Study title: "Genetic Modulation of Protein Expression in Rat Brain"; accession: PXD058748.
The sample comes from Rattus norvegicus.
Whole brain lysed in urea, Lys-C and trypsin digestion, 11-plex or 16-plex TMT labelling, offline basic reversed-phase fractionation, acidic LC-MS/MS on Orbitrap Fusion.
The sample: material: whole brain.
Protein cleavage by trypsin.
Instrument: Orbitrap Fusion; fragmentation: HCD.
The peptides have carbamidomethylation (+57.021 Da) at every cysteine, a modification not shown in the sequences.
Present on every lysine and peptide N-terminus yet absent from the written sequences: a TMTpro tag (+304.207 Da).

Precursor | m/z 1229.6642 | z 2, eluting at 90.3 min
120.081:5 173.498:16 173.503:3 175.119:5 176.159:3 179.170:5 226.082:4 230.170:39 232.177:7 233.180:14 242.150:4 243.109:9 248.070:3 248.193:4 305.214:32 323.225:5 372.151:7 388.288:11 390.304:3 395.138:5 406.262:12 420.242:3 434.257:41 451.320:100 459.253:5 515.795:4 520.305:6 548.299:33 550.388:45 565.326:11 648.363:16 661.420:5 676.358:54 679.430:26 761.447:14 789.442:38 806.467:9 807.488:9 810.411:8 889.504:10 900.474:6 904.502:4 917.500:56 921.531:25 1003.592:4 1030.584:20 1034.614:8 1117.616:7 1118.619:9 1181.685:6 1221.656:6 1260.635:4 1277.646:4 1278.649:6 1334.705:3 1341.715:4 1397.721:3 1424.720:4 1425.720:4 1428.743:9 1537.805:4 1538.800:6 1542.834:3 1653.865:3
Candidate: ENQLQLSCFINQEVK (99%)
Formula: C95[13C]14H178N24[15N]4O33S; Theoretical neutral mass: 2457.3183 Da; Precursor error: -1.8 ppm; Share of listed intensity explained: 78%; Cleavages seen: 14 of 14; Protein: Ubiquitin carboxyl-terminal hydrolase (Usp14, Q5U2N2); Location: 270-284
Marked peaks:
ion	m/z
y1	451.320
y2	550.388
y3	679.430
y4	807.488
y5	921.531
y6	1034.614
y7	1181.685
y8	1341.715
y9	1428.743
b1	434.257
b2	548.299
b3	676.358
b4	789.442
b5	917.500
b6	1030.584
b7	1117.616
b8	1277.646
b9	1424.720
b10	1537.805
y3-H2O	661.420
y5-NH3	904.502
b5-NH3	900.474
a1	406.262
a2	520.305
a3	648.363
a4	761.447
a5	889.504
int(QL)	242.150
int(NQ)	243.109
int(SC)	248.070
int(NQE)	372.151
int(SCF)	395.138
F immonium	120.081
cleaved tag	305.214
b7 isotope	1118.619
b8 isotope	1278.649
b9 isotope	1425.720
b10 isotope	1538.800